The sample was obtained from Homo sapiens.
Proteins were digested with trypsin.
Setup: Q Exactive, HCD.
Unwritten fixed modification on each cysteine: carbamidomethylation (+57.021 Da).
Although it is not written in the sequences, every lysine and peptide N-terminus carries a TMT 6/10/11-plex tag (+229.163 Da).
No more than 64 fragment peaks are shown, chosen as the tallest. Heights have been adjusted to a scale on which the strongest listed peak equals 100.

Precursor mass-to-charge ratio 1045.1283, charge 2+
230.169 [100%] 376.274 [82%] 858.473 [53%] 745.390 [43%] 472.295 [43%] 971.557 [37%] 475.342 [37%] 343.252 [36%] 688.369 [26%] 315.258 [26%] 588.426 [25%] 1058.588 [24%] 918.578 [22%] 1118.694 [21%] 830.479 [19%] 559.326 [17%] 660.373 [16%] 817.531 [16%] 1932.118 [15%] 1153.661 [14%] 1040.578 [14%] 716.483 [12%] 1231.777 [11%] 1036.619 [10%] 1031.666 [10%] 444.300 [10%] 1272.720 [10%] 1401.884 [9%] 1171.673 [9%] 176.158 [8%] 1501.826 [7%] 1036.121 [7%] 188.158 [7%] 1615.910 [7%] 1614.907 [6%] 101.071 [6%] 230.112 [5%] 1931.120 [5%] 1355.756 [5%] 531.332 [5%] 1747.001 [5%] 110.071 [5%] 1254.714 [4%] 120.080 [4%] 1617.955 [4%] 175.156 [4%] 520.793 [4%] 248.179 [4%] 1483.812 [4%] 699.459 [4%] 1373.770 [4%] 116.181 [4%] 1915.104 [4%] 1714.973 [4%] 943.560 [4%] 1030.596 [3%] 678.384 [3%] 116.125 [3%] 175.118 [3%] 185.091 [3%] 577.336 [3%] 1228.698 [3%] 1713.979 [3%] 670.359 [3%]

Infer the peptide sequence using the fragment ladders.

Converting the precursor at m/z 1045.1283 (2+) to neutral mass gives 2088.242 Da.

y series, C-terminal residue first, counted from water plus a proton (19.018):
y1 376.274: +357.256 = K(+229.16)
y2 475.342: +99.068 = V
y3 588.426: +113.084 = L/I
y4 716.483: +128.057 = Q
y5 817.531: +101.048 = T
y6 918.578: +101.047 = T
y7 1031.666: +113.088 = L/I
y8 1118.694: +87.028 = S
y9 1231.777: +113.083 = L/I
y11 1401.884: +170.107 = perhaps A + V, or G + L/I (order unknown)
y13 1617.955: +216.071 = perhaps D + T, or E + S (order unknown)
y14 1747.001: +129.046 = E
Gap from the last y ion to MH+: 342.25 = L/I with the terminal +229.16

b-ion series, N-terminus onward, starting at 1.007 (a proton):
b1 343.252: +342.245 = L/I with the terminal +229.16
b2 472.295: +129.043 = E
b3 559.326: +87.031 = S
b4 688.369: +129.043 = E
b5 745.390: +57.021 = G
b6 858.473: +113.083 = L/I
b7 971.557: +113.084 = L/I
b8 1058.588: +87.031 = S
b9 1171.673: +113.085 = L/I
b10 1272.720: +101.047 = T
b11 1373.770: +101.050 = T
b12 1501.826: +128.056 = Q
b13 1614.907: +113.081 = L/I
b14 1713.979: +99.072 = V
From the last b ion to the whole peptide (MH+ - H2O): 357.26 = K(+229.16)

Match = IESEGLLSLTTQLVK, mass (calc.) = 2088.245 Da. The mass differences alone cannot distinguish L from I.

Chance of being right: 0.99
Ion assignments:
- imm. Q, 101.071
- int TQ, 230.112
- cleaved tag, 230.169
- a1, 315.258
- b1, 343.252
- y1, 376.274
- a2, 444.300
- b2, 472.295
- y2, 475.342
- a3, 531.332
- b3, 559.326
- y3, 588.426
- a4, 660.373
- b4-H2O, 670.359
- b4, 688.369
- y4-NH3, 699.459
- y4, 716.483
- b5, 745.390
- y5, 817.531
- a6, 830.479
- b6, 858.473
- y6, 918.578
- a7, 943.560
- b7, 971.557
- a8, 1030.596
- y7, 1031.666
- prec-H2O²⁺, 1036.121
- prec-NH3²⁺, 1036.619
- b8-H2O, 1040.578
- b8, 1058.588
- y8, 1118.694
- b9-H2O, 1153.661
- b9, 1171.673
- y9, 1231.777
- b10-H2O, 1254.714
- b10, 1272.720
- b11-H2O, 1355.756
- b11, 1373.770
- y11, 1401.884
- b12-H2O, 1483.812
- b12, 1501.826
- b13, 1614.907
- b13+i, 1615.910
- y13, 1617.955
- b14, 1713.979
- b14+i, 1714.973
- y14, 1747.001